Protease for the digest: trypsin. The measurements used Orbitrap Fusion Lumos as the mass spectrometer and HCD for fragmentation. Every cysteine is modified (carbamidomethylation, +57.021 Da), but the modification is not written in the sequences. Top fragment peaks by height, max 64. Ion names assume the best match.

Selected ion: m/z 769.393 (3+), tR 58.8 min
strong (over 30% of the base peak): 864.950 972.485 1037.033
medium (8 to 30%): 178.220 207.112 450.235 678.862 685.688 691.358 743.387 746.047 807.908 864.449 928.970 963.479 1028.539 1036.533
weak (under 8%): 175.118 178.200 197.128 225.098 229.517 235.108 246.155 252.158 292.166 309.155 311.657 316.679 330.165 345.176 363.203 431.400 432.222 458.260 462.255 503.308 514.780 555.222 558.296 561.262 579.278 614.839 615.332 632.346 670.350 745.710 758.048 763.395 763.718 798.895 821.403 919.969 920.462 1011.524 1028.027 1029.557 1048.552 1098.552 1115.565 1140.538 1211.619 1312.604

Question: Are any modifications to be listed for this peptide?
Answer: None.

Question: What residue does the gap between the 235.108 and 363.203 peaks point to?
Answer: Taking the difference yields 128.095, in agreement with lysine (K), residue mass 128.095.

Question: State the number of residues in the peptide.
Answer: 20 amino acid residues.

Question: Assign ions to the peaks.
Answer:
* 175.118 = y1
* 246.155 = y2
* 503.308 = y4
* 252.158 = y4++
* 632.346 = y5
* 316.679 = y5++
* 1028.539 = y9
* 514.780 = y9++
* 1115.565 = y10
* 558.296 = y10++
* 614.839 = y11++
* 678.862 = y12++
* 743.387 = y13++
* 807.908 = y14++
* 864.449 = y15++
* 928.970 = y16++
* 972.485 = y17++
* 1036.533 = y18++
* 691.358 = y18+++
* 745.710 = y19+++
* 235.108 = b2
* 363.203 = b3
* 450.235 = b4
* 579.278 = b5
* 821.403 = b7
* 1011.524 = y9-NH3
* 1098.552 = y10-NH3
* 670.350 = y12-NH3++
* 798.895 = y14-H2O++
* 919.969 = y16-H2O++
* 920.462 = y16-NH3++
* 963.479 = y17-H2O++
* 1028.027 = y18-NH3++
* 432.222 = b4-H2O
* 561.262 = b5-H2O
* 207.112 = a2
* 763.395 = p-H2O+++
* 763.718 = p-NH3+++
* 197.128 = internal PV
* 292.166 = internal YK
* 330.165 = internal SEL
* 345.176 = internal KSE
* 458.260 = internal KSEL
* 746.047 = y19+++ iso1
* 864.950 = y15++ iso1
* 1037.033 = y18++ iso1

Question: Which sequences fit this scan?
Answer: AYKSELEEQLSPVAEETRAR
Conf.: near certain, 99%